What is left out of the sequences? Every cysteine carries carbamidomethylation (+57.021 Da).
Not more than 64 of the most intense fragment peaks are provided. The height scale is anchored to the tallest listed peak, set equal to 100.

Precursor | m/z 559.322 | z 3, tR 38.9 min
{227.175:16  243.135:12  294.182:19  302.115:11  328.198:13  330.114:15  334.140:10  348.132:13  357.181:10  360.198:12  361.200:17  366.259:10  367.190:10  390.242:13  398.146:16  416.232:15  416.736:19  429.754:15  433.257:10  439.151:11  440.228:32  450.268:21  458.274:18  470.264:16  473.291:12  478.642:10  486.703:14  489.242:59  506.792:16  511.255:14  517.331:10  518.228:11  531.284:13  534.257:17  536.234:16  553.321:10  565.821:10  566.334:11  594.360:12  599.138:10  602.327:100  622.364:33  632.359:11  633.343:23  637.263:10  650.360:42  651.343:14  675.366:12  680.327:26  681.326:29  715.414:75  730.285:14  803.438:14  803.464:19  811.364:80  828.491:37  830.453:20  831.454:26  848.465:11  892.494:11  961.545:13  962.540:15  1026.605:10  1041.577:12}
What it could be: {"RPDAPLPTILIENAR": 0.99}
Calculated monoisotopic mass: 1674.9417 Da
Intensity explained: 41%
Backbone bonds with an ion: 7 of 14
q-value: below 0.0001
Protein match: DctA-YdbH superfamily protein (CCNA_03665, A0A0H3CCS4)
Protein positions: 157-171
Measured neutral mass: 1674.944 Da
Order taken from the database: R1-A4, P5-L6, P7-T8, N13-R15
Peak labels: y3+ at 360.198, b4+ at 440.228, internal-LIEN at 470.264, y4+ at 489.242, precursor-H2O+++ at 553.321, b11++ at 594.360, y5+ at 602.327, a6+ at 622.364, b6-H2O+ at 632.359, b6-NH3+ at 633.343, b6+ at 650.360, y6+ at 715.414, y7+ at 828.491, b8-H2O+ at 830.453, b8+ at 848.465, b9+ at 961.545, y9+ at 1026.605

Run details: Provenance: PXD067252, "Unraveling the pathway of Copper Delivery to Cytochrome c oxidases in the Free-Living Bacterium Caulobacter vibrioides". The biological source of the sample is Caulobacter vibrioides NA1000. Sample details: strain: NA1000; material: whole cells. Peptides were generated by digestion with trypsin. Mass spectrometer: timsTOF Pro.